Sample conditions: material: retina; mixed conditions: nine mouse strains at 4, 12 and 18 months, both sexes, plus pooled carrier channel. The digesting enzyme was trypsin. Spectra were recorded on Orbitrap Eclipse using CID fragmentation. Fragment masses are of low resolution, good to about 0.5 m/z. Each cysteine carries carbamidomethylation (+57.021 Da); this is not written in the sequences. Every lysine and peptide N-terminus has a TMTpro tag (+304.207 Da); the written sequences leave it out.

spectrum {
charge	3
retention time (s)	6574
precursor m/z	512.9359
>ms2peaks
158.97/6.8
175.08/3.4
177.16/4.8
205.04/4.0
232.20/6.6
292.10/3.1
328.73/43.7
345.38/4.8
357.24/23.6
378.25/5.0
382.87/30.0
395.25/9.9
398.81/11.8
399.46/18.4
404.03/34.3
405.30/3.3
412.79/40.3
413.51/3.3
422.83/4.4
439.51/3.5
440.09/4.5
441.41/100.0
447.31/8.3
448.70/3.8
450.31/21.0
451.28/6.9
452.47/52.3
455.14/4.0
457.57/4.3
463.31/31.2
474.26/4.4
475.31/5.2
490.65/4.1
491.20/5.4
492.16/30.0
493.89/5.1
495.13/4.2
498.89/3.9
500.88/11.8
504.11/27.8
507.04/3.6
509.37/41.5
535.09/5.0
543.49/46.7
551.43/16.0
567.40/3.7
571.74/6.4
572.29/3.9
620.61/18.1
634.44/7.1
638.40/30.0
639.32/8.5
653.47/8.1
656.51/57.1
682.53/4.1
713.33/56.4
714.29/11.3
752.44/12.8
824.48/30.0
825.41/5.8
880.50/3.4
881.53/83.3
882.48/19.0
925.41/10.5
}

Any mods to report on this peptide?
No, there is none to report.

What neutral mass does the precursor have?
Computed: 1535.786 Da. Method: (m/z − 1.00728) × 3.

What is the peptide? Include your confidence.
VFSWGFGGYGR - 99%

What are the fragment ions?
175.08 [y1], 232.20 [y2], 328.73 [y6++], 357.24 [y7++], 378.25 [y3-NH3], 395.25 [y3], 441.41 [b5++], 450.31 [y8++], 452.47 [y4], 493.89 [y9++], 509.37 [y5], 543.49 [b7++], 551.43 [b2], 567.40 [y10++], 638.40 [b3], 639.32 [b3 isotope], 653.47 [b9++], 656.51 [y6], 713.33 [y7], 714.29 [y7 isotope], 824.48 [b4], 825.41 [b4 isotope], 881.53 [b5], 882.48 [b5 isotope]

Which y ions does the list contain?
y1, y2, y3, y4, y5, y6, y7, y8, y9 and y10.

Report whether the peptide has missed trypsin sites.
No missed cleavages.

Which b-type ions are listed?
b2, b3, b4, b5, b7 and b9.